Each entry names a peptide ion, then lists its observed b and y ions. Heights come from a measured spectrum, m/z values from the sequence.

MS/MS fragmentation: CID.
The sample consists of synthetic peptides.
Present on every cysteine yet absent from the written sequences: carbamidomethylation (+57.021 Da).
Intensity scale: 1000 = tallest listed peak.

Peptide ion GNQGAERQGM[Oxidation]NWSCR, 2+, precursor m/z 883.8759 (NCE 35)
300.1302 = 21 <b3>
335.1496 = 56 <y2>
357.1517 = 23 <b4>
357.1699 = 23 <b7 2+>
422.1816 = 150 <y3>
428.1888 = 10 <b5>
523.2276 = 35 <b10 2+>
527.7133 = 3 <y8 2+>
557.2314 = 46 <b6>
580.2491 = 12 <b11 2+>
605.7639 = 1000 <y9 2+>
608.2609 = 157 <y4>
670.2852 = 33 <y10 2+>
673.2888 = 13 <b12 2+>
705.8037 = 124 <y11 2+>
713.3325 = 300 <b7>
716.8047 = 87 <b13 2+>
722.3039 = 165 <y5>
734.3145 = 103 <y12 2+>
796.8201 = 45 <b14 2+>
798.3438 = 131 <y13 2+>
841.3911 = 183 <b8>
855.3652 = 64 <y14 2+>
869.3393 = 154 <y6>
898.4126 = 53 <b9>
926.3607 = 197 <y7>
1045.4480 = 88 <b10>
1054.4193 = 145 <y8>
1159.4908 = 138 <b11>
1210.5204 = 56 <y9>
1339.5630 = 2 <y10>
1345.5702 = 132 <b12>
1432.6023 = 88 <b13>
1592.6329 = 91 <b14>
1595.6802 = 3 <y13>

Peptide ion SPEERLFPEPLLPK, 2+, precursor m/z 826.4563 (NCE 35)
244.1656 = 140 <y2>
314.1347 = 5 <b3>
357.2496 = 49 <y3>
397.2445 = 2 <y7 2+>
430.2191 = 1 <b7 2+>
443.1772 = 8 <b4>
470.3337 = 7 <y4>
478.7455 = 8 <b8 2+>
527.3208 = 1 <y9 2+>
543.2667 = 20 <b9 2+>
567.3865 = 277 <y5>
591.7931 = 90 <b10 2+>
599.2784 = 43 <b5>
605.3713 = 65 <y10 2+>
648.3351 = 161 <b11 2+>
669.8926 = 231 <y11 2+>
696.4291 = 28 <y6>
704.8772 = 121 <b12 2+>
712.3624 = 48 <b6>
734.4139 = 53 <y12 2+>
753.4036 = 21 <b13 2+>
793.4818 = 143 <y7>
859.4308 = 268 <b7>
940.5502 = 44 <y8>
956.4836 = 22 <b8>
1053.6343 = 30 <y9>
1085.5262 = 525 <b9>
1182.5790 = 34 <b10>
1209.7354 = 16 <y10>
1295.6631 = 181 <b11>
1338.7780 = 9 <y11>
1408.7471 = 1000 <b12>
1467.8206 = 2 <y12>
1505.7998 = 1 <b13>

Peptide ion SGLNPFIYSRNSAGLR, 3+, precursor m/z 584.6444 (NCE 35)
173.1159 = 1 <y3 2+>
175.1190 = 7 <y1>
252.1505 = 1 <y5 2+>
258.1448 = 46 <b3>
288.2030 = 8 <y2>
309.1719 = 2 <y6 2+>
345.2245 = 15 <y3>
372.1878 = 77 <b4>
387.2225 = 15 <y7 2+>
416.2616 = 14 <y4>
430.7385 = 32 <y8 2+>
469.2405 = 29 <b5>
503.2936 = 29 <y5>
512.2701 = 136 <y9 2+>
568.2984 = 24 <b10 2+>
568.8122 = 86 <y10 2+>
616.3090 = 16 <b6>
617.3365 = 16 <y6>
625.3198 = 18 <b11 2+>
642.3464 = 48 <y11 2+>
668.8359 = 22 <b12 2+>
690.8727 = 1000 <y12 2+>
704.3544 = 23 <b13 2+>
729.3930 = 22 <b7>
732.8651 = 19 <b14 2+>
747.8942 = 472 <y13 2+>
773.4377 = 6 <y7>
789.4072 = 8 <b15 2+>
804.4363 = 82 <y14 2+>
832.9470 = 25 <y15 2+>
860.4697 = 4 <y8>
892.4564 = 12 <b8>
979.4883 = 4 <b9>
1023.5330 = 5 <y9>
1249.6324 = 1 <b11>
1336.6644 = 1 <b12>

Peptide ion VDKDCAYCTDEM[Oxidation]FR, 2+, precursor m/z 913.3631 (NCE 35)
322.1874 = 37 <y2>
343.1976 = 41 <b3>
458.2245 = 292 <b4>
469.2228 = 109 <y3>
557.2206 = 9 <b9 2+>
569.2206 = 2 <y8 2+>
598.2654 = 460 <y4>
614.7341 = 6 <b10 2+>
618.2552 = 117 <b5>
679.2554 = 4 <b11 2+>
689.2923 = 254 <b6>
713.2923 = 189 <y5>
806.3154 = 1000 <y12 2+>
814.3400 = 327 <y6>
826.3073 = 7 <b13 2+>
852.3557 = 422 <b7>
863.8289 = 307 <y13 2+>
974.3706 = 754 <y7>
1012.3863 = 139 <b8>
1113.4340 = 100 <b9>
1137.4340 = 776 <y8>
1208.4711 = 402 <y9>
1228.4609 = 614 <b10>
1357.5035 = 129 <b11>
1368.5017 = 427 <y10>
1483.5287 = 344 <y11>
1504.5389 = 33 <b12>
1611.6237 = 6 <y12>
1651.6073 = 62 <b13>